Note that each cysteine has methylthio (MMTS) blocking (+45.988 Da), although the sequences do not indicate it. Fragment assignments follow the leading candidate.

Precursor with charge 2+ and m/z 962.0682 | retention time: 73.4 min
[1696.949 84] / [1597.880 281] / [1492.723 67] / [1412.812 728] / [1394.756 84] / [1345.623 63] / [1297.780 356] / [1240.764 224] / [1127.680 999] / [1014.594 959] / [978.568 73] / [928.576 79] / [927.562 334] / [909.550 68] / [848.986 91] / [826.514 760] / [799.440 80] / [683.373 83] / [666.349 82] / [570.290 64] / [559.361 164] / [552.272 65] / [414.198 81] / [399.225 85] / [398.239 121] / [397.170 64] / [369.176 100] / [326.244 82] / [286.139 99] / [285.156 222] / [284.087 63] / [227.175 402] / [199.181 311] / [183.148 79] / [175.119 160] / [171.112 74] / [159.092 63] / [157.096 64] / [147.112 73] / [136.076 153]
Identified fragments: y1 +R 175.119; y5 559.361; y8 +PAV 826.514; y9 +T 927.562; y10 +S 1014.594; y11 +L 1127.680; y12 +I 1240.764; y13 +G 1297.780; y14 +N[Deamidated] 1412.812; y16 +GQ 1597.880; y16^2+ 799.440; y17 +V 1696.949; y17^2+ 848.986; b2 +LI 227.175; b3 +V 326.244; b7 683.373; b7-17 666.349; b10-18 978.568; a2 199.181; int(VG) 157.096; int(GI) 171.112; int(VGQ) 285.156; int(N[Deamidated]GI) 286.139; int(IVGQ) 398.239; int(N[Deamidated]GIL) 399.225; int(QN[Deamidated]GI) 414.198
Matches:
* LIVGQN[Deamidated]GILSTPAVSALIR (confidence 99%)
PTMs: deamidation on N6; Monoisotopic mass: 1922.1201 Da; Precursor error: +0.9 ppm; Intensity explained: 87%; Bonds covered: 11 of 18; Organism: Diaphorina citri; Residues whose order the peaks leave open: G4-Q5, P12-V14, S15-I18

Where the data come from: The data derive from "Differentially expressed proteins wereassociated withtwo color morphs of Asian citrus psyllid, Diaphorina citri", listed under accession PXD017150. The sample was taken from Diaphorina citri. Cleavage enzyme: trypsin. MS/MS acquired on Q Exactive.